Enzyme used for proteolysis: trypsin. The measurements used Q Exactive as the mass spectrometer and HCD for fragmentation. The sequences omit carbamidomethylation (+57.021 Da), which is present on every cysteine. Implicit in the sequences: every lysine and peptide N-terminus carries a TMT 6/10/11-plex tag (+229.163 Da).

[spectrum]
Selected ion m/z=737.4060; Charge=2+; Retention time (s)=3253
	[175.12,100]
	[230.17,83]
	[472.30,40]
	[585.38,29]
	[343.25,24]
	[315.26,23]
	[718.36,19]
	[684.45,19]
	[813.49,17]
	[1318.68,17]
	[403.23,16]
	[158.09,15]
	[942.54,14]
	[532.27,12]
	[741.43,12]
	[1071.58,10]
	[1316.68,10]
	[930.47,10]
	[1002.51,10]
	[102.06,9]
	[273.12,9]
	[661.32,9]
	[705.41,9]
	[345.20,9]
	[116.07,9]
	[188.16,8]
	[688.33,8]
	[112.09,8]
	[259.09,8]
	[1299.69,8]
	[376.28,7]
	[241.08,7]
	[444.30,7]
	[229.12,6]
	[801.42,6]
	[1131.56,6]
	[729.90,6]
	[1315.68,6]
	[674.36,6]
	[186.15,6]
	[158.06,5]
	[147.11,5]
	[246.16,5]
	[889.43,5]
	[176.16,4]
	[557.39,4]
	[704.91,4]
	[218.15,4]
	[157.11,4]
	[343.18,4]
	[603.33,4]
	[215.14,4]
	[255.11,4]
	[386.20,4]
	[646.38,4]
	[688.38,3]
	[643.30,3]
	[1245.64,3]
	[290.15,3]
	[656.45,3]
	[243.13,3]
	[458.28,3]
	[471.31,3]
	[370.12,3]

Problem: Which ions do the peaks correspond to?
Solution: {"y1 +R": 175.12, "y2 +D": 290.15, "y3 +L": 403.23, "y4 +E": 532.27, "y5 +E": 661.32, "y7 +VE": 889.43, "y8 +L": 1002.51, "y9 +Q[+0.9840]": 1131.56, "b1 +I": 343.25, "b2 +Q[+0.9840]": 472.30, "b3 +L": 585.38, "b4 +V": 684.45, "b5 +E": 813.49, "b6 +E": 942.54, "b7 +E": 1071.58, "b9 +LD": 1299.69, "y1-H2O": 157.11, "y1-NH3": 158.09, "y2-NH3": 273.12, "y3-NH3": 386.20, "y5-H2O": 643.30, "a1": 315.26, "a2": 444.30, "a3": 557.39, "a4": 656.45, "internal-Q[+0.9840]L-CO": 215.14, "internal-VE": 229.12, "internal-EE-H2O": 241.08, "internal-Q[+0.9840]L": 243.13, "internal-EE": 259.09, "imm(E)": 102.06, "imm(R-NH3)": 112.09, "whole tag": 230.17}

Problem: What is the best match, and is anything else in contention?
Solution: IQ[+0.9840]LVEEELDR
Estimated confidence: 99%

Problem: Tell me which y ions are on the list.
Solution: y1, y2, y3, y4, y5, y7, y8 and y9.

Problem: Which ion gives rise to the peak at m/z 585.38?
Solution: Peak at m/z 585.38, assigned b3: the first 3 residues (IQL), charge 1+.

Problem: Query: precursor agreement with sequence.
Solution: Computed m/z 737.4035, giving +3.3 ppm error.

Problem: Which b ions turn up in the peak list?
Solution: b1, b2, b3, b4, b5, b6, b7 and b9.